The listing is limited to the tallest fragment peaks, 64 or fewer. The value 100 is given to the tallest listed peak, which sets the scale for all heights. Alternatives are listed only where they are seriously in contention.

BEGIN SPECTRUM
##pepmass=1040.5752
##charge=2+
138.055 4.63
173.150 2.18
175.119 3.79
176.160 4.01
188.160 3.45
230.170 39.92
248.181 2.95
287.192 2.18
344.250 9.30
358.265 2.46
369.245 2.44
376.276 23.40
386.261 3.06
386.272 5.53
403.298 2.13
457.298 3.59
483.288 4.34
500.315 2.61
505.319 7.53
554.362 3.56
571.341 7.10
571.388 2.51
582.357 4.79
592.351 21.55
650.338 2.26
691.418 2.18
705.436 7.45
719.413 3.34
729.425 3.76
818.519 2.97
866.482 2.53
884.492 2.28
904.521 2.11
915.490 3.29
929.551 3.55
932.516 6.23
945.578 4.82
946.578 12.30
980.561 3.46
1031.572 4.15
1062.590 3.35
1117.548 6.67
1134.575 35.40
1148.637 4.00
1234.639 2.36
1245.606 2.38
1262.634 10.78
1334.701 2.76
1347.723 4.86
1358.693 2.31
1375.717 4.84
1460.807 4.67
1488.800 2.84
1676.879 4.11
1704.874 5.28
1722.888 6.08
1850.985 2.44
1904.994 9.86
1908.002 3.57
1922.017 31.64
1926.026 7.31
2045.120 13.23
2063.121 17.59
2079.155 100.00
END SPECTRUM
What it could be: {"[TMT6plex]-RNVFGESDQLISEK[TMT6plex]": "99%"}
Modifications: a TMT 6/10/11-plex tag on the N-terminus and a TMT 6/10/11-plex tag on K14; Formula: C85[13C]8H152N22[15N]2O29; Theoretical neutral mass: 2079.1366 Da; Precursor error: -0.4 ppm; Matched intensity: 48%; Cleavages seen: 10 of 13; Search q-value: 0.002; Precursor neutral mass: 2079.136 Da; Residues whose order the peaks leave open: V3-F4, G5-E6, S7-D8
Fragment assignments:
mz,ion
230.17,cleaved tag
358.27,y1-H2O
376.28,y1
386.27,b1
483.29,b2-NH3
500.32,b2
505.32,y2
571.39,a3
582.36,b3-NH3
592.35,y3
705.44,y4
729.43,b4-NH3
818.52,y5
904.52,a6
915.49,b6-NH3
929.55,y6-NH3
932.52,b6
946.58,y6
1031.57,parent-H2O(2+)
1117.55,b8-NH3
1134.58,b8
1148.64,y8
1234.64,a9
1245.61,b9-NH3
1262.63,b9
1334.70,y10
1347.72,a10
1358.69,b10-NH3
1375.72,b10
1460.81,a11
1488.80,b11
1676.88,y13-H2O
1704.87,b13

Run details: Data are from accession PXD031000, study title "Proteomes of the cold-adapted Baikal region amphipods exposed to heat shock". Sample conditions: organism: Eulimnogammarus cyaneus; material: whole body; mixed conditions: heat shock (24.6 °C, 24 h), control 6 °C before and after exposition, pooled reference. For digestion, trypsin was used. Acquisition was done on Q Exactive. Where isotope peaks gave a fragment's charge, it was converted to its singly charged m/z.